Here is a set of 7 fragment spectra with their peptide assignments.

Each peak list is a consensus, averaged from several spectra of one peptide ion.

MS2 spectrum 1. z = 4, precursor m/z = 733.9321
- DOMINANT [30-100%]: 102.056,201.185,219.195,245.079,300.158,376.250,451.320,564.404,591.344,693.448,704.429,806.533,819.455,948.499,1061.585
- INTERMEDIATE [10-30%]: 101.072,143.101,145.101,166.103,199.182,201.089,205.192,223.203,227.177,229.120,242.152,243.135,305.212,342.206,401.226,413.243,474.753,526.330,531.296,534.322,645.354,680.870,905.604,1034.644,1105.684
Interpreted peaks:
451.320	y1
564.404	y2
693.448	y3
806.533	y4
905.604	y5
1034.644	y6
1105.684	y7
376.250	b1
534.322	b3
591.344	b4
704.429	b5
819.455	b6
948.499	b7
1061.585	b8
199.182	int. LL-CO
201.089	int. AE
227.177	int. LL
229.120	int. ID
242.152	int. LQ
243.135	int. EL
245.079	int. DE
300.158	int. LDA
342.206	int. LLD
413.243	int. LLDA
101.072	imm. Q
102.056	imm. E
305.212	cleaved tag
Proposed sequence: (+304.21)-AGTGIDELLDAILLQAEVLELK(+304.21)
Reliability: 99%
Explained intensity: 79%
Protein's organism: Escherichia coli
Order not fixed by the main ion series: G2-T3, L9-Q15

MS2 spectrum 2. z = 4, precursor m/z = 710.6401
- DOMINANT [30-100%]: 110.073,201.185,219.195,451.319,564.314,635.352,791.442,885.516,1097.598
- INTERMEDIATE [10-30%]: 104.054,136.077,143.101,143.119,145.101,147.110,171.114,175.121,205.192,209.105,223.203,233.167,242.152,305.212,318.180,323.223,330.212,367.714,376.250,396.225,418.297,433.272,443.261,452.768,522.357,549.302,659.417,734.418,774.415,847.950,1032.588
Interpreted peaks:
451.319	y1
522.357	y2
659.417	y3
330.212	y3++
885.516	y5
443.261	y5++
1097.598	y7
549.302	y7++
774.415	y11++
847.950	y12++
376.250	b1
433.272	b2
564.314	b3
635.352	b4
734.418	b5
791.442	b6
1032.588	b9
143.119	int. AV-CO
171.114	int. AV
209.105	int. AH
242.152	int. GLA
318.180	int. GLF
104.054	imm. M
110.073	imm. H
305.212	cleaved tag
Proposed sequence: (+304.21)-AGMAVGLAGLFIEAHPDPEHAK(+304.21)
Reliability: 99%
Explained intensity: 75%
Protein's organism: Escherichia coli
Order not fixed by the main ion series: L7-G9, I12-H15, P16-D17, P18-E19

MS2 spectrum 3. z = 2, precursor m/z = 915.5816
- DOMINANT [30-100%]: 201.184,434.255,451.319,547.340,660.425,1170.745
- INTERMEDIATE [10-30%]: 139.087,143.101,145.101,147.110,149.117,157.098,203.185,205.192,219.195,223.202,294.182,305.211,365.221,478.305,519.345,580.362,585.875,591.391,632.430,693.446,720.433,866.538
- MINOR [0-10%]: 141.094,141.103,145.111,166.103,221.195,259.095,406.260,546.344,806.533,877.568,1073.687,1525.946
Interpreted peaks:
451.319	y1
580.362	y2
693.446	y3
806.533	y4
877.568	y5
1073.687	y7
1170.745	y8
585.875	y8++
434.255	b1
547.340	b2
660.425	b3
406.260	a1
519.345	a2
632.430	a3
294.182	int. PPV
365.221	int. PPVA
478.305	int. PPVAL
591.391	int. PPVALL
305.211	cleaved tag
Proposed sequence: (+304.21)-ELLPPVALLEK(+304.21)
Reliability: 99%
Explained intensity: 69%
Protein's organism: Escherichia coli
Order not fixed by the main ion series: P5-V6

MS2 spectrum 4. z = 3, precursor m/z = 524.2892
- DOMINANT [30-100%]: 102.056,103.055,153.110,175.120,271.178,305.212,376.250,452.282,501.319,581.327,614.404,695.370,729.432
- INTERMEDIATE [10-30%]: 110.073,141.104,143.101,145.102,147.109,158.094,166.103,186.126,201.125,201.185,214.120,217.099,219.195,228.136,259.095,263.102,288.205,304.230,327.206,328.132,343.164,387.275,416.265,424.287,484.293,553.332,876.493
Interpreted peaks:
175.120	y1
288.205	y2
387.275	y3
501.319	y4
614.404	y5
729.432	y6
876.493	y7
452.282	b1
581.327	b2
695.370	b3
158.094	y1-NH3
271.178	y2-NH3
484.293	y4-NH3
424.287	a1
553.332	a2
186.126	int. NV-CO
214.120	int. NV
228.136	int. IN
263.102	int. FD
327.206	int. INV
343.164	int. DIN
102.056	imm. E
305.212	cleaved tag
Proposed sequence: (+304.21)-FENFDINVLR
Reliability: 99%
Explained intensity: 67%
Protein's organism: Escherichia coli
Order not fixed by the main ion series: none

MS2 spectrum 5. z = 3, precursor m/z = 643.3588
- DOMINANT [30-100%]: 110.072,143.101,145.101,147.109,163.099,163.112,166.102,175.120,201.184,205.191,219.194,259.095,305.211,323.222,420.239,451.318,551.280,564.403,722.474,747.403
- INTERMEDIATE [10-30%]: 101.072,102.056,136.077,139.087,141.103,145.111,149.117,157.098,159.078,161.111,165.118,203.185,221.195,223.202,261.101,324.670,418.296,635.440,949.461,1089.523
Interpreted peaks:
451.318	y1
564.403	y2
635.440	y3
722.474	y4
420.239	b1
551.280	b2
747.403	b4
949.461	b6
1089.523	b8-H2O
305.211	cleaved tag
Proposed sequence: (+304.21)-DMPVSDASVSALK(+304.21)
Reliability: 99%
Explained intensity: 31%
Protein's organism: Escherichia coli
Order not fixed by the main ion series: P3-V4, S5-D6, A7-V9

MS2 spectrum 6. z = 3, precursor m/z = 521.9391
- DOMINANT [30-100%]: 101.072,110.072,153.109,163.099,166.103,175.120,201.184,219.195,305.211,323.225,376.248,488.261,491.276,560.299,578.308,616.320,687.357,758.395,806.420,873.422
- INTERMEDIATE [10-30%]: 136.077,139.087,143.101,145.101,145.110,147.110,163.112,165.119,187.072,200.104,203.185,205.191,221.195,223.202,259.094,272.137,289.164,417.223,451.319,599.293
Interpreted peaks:
175.120	y1
289.164	y2
417.223	y3
488.261	y4
616.320	y5
687.357	y6
758.395	y7
873.422	y8
376.248	b1
491.276	b2
578.308	b3
806.420	b5
272.137	y2-NH3
599.293	y5-NH3
560.299	b3-H2O
187.072	int. DA
200.104	int. AQ
101.072	imm. Q
305.211	cleaved tag
Proposed sequence: (+304.21)-ADSIDAAQAQNR
Reliability: 99%
Explained intensity: 55%
Protein's organism: Escherichia coli
Order not fixed by the main ion series: none

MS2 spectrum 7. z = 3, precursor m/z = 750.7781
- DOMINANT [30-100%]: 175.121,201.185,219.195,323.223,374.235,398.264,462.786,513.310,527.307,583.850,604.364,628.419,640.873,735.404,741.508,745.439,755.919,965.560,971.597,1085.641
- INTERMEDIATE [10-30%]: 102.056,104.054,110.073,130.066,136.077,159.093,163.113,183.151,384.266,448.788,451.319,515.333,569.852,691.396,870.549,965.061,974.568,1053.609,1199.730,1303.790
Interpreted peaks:
175.121	y1
1303.790	y11
604.364	b3
735.404	b4
384.266	y3-NH3
374.235	y6-NH3++
102.056	imm. E
104.054	imm. M
110.073	imm. H
Proposed sequence: (+304.21)-EAVMIVPIVDDHLILIR
Reliability: 90%
Explained intensity: 22%
Protein's organism: Escherichia coli
Order not fixed by the main ion series: E1-V3, I5-V6, P7-I16

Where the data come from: The sample was sourced from Escherichia coli. Fragmentation method: HCD.